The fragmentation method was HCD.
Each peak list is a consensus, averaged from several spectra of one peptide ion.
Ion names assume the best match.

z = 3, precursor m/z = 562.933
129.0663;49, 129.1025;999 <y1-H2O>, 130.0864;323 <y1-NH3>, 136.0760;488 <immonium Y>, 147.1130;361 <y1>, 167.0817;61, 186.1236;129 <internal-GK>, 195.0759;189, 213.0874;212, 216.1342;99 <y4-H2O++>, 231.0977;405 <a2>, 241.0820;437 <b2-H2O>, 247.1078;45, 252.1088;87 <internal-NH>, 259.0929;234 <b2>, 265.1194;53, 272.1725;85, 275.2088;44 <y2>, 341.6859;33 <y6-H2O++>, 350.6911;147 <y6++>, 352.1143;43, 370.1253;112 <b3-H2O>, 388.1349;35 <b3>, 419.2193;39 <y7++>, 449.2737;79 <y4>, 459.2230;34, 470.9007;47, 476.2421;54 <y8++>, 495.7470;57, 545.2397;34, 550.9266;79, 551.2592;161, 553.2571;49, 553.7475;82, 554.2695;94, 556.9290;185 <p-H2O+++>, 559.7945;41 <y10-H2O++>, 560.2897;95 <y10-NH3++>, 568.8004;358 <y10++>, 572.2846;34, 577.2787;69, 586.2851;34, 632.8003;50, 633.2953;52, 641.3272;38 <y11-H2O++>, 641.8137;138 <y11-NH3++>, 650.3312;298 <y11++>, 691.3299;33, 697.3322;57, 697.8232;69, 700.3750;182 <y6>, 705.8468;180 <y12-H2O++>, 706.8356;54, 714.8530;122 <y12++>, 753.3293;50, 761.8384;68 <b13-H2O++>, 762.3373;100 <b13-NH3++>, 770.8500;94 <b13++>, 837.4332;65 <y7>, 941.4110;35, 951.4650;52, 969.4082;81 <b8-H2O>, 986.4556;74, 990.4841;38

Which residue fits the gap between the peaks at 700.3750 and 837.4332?
The distance between the peaks is 137.0582, which fits the residue mass of histidine (H), 137.0589.

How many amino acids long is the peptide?
14 residues in total.

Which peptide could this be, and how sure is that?
EEEYGKNHHNSSKK (99%)

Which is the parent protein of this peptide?
Filaggrin (FLG, P20930), residues 170 to 183.

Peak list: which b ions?
b2, b3 and b13.

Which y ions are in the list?
y1, y2, y4, y6, y7, y8, y10, y11 and y12.

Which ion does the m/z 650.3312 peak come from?
mz=650.3312; ion=y11++; description=the last 11 residues (YGKNHHNSSKK), charge 2+